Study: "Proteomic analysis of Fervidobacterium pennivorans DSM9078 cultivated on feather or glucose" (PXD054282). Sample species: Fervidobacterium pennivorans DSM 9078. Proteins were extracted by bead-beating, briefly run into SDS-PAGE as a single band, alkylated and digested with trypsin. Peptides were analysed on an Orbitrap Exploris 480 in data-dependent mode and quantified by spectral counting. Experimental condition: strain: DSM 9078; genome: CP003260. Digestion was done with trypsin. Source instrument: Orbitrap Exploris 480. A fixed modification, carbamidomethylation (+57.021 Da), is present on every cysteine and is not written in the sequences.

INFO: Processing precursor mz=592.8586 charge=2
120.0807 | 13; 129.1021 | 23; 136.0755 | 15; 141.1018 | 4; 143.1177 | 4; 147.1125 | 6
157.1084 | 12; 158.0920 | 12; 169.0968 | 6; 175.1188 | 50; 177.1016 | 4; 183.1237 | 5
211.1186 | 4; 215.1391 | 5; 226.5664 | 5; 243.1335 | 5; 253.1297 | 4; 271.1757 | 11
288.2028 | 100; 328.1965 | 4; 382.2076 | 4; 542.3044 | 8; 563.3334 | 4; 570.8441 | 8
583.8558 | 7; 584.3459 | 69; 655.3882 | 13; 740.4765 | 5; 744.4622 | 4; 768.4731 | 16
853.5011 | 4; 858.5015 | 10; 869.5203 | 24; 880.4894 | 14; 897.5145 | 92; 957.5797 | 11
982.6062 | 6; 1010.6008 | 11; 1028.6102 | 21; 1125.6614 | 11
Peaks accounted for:
- 175.1188: y1 +R
- 288.2028: y2 +I
- 744.4622: y6
- 858.5015: y7 +N
- 957.5797: y8 +V
- 1028.6102: y9 +A
- 542.3044: b5
- 655.3882: b6 +L
- 328.1965: b6^2
- 768.4731: b7 +L
- 897.5145: b8 +E
- 1010.6008: b9 +I
- 157.1084: y1-H2O
- 158.0920: y1-NH3
- 271.1757: y2-NH3
- 211.1186: b2-NH3
- 880.4894: b8-NH3
- 740.4765: a7
- 869.5203: a8
- 982.6062: a9
- 583.8558: precursor-H2O^2
- 584.3459: precursor-NH3^2
- 215.1391: int. TL
- 243.1335: int. LE
Rank 1: RAVNTLLEIR
Probability correct: 99%
Molecular formula: C51H93N17O15
Monoisotopic mass: 1183.7037 Da
Precursor mass error: -0.9 ppm
Backbone bonds with an ion: 9 of 9
From protein: Uncharacterized protein, gamma-carboxymuconolactone decarboxylase subunit like protein (Ferpe_0427, H9UAM4)
Location: 107-116
Precursor neutral mass: 1183.703 Da